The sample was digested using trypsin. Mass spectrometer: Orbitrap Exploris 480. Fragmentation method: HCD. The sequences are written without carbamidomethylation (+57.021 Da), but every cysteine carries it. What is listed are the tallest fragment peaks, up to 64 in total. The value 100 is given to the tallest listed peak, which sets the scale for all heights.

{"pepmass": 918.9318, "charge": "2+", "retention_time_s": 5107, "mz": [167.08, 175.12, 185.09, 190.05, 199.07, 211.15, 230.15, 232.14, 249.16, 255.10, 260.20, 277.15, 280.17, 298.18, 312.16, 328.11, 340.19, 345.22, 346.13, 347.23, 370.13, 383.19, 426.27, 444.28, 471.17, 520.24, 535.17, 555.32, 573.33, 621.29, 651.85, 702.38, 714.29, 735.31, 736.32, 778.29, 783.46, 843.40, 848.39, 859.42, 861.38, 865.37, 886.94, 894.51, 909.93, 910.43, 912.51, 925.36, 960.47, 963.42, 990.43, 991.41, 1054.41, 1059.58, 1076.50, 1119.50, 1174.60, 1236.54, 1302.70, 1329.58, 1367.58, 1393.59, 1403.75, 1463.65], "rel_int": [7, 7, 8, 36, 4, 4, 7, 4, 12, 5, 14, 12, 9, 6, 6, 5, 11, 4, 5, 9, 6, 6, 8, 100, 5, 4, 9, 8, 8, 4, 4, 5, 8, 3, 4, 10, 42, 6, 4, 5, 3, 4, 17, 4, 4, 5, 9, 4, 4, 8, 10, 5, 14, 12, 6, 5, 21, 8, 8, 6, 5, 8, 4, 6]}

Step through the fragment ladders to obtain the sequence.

For precursor m/z 918.9318 and charge 2+: neutral mass 1835.849 Da.

The y ions, taken from the C-terminus, build up from water plus a proton (19.018):
y2 260.20: +241.18 = perhaps K + L/I (order unknown)
y3 347.23: +87.03 = S
y4 444.28: +97.05 = P
y5 573.33: +129.05 = E
y7 783.46: +210.13 = perhaps L/I + P (order unknown)
y8 912.51: +129.05 = E
y9 1059.58: +147.07 = F
y10 1174.60: +115.02 = D
y11 1302.70: +128.10 = K
y12 1403.75: +101.05 = T
MH+ minus the last y ion: 433.11 = a stretch that the mass alone does not identify

b series, read from the N-terminus, starting from a proton (1.007):
b1 190.05: +189.04 = M(+15.99) with the terminal +42.01
b ion 535.17: +345.12 = a stretch that the mass alone does not identify
b ion 778.29: +243.12 = perhaps D + K, or G + W, or R + S (order unknown)
b ion 925.36: +147.07 = F
b ion 1054.41: +129.05 = E
b ion 1393.59: +339.18 = a stretch that the mass alone does not identify

b 190.05 plus y 1403.75 differs from the neutral mass plus two protons by 244.06 = perhaps D + E (order unknown)

What the steps support is (+42.01)-M(+15.99)<244.06>TKDFE<210.13>EPS<241.18>; they leave the rest open.

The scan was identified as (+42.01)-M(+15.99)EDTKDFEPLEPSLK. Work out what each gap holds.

244.06 = ED (calculated 244.070)
210.13 = PL (calculated 210.137)
241.18 = LK (calculated 241.179)
Peptide mass: 1835.850 Da (calculated).

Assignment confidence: 0.99
Labelled peaks: y2+ at 260.20; y3+ at 347.23; y4+ at 444.28; y5+ at 573.33; y7+ at 783.46; y8+ at 912.51; y9+ at 1059.58; y10+ at 1174.60; y11+ at 1302.70; y11++ at 651.85; y12+ at 1403.75; y12++ at 702.38; b1+ at 190.05; b4+ at 535.17; b6+ at 778.29; b7+ at 925.36; b8+ at 1054.41; b11+ at 1393.59; y4-H2O+ at 426.27; y5-H2O+ at 555.32; b2-CH4SO+ at 255.10; b3-CH4SO+ at 370.13; b4-CH4SO+ at 471.17; b6-CH4SO+ at 714.29; b11-CH4SO+ at 1329.58; precursor-CH4SO++ at 886.94; precursor-H2O++ at 909.93; int PS-H2O at 167.08; int PS at 185.09; int PL at 211.15; int TK at 230.15; int PSL-H2O at 280.17; int PSL at 298.18; int EDT-H2O at 328.11; int EPL at 340.19; int EDT at 346.13; int KDFE at 520.24; precursor-H2O++ isotope at 910.43